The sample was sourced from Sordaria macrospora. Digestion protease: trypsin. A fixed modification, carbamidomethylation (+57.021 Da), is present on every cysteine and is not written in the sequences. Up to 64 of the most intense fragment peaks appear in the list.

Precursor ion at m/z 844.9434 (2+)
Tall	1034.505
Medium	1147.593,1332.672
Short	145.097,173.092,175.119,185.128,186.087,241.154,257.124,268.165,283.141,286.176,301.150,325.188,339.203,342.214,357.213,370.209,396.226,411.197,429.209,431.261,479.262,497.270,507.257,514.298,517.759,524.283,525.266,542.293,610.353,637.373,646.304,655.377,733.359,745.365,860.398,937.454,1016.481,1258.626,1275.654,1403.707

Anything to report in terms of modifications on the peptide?
No.

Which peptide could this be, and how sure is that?
TAIAGQIPGFCALVDR, probability 99%

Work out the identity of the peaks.
1034.505 = y9 | 1332.672 = y12 | 1147.593 = y10 | 542.293 = b6 | 1403.707 = y13 | 286.176 = b3 | 524.283 = b6-H2O | 257.124 = AGQ internal | 173.092 = b2 | 655.377 = b7 | 175.119 = y1 | 370.209 = IAGQ internal | 1275.654 = y11 | 357.213 = b4 | 517.759 = y9^2 | 937.454 = y8 | 525.266 = b6-NH3 | 637.373 = b7-H2O | 185.128 = AI internal | 396.226 = b5-H2O | 733.359 = y6 | 1258.626 = y11-NH3 | 145.097 = a2 | 268.165 = b3-H2O | 186.087 = GQ internal | 646.304 = PGFCAL internal | 514.298 = a6 | 339.203 = b4-H2O

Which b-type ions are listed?
b2, b3, b4, b6 and b7.

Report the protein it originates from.
Protein phosphatase PP2A regulatory subunit A (SMACR_01919, A0A8S8ZHQ9), residues 303 to 318.

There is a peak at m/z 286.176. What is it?
The signal at m/z 286.176 is annotated b3: the first 3 residues (TAI), charge 1+.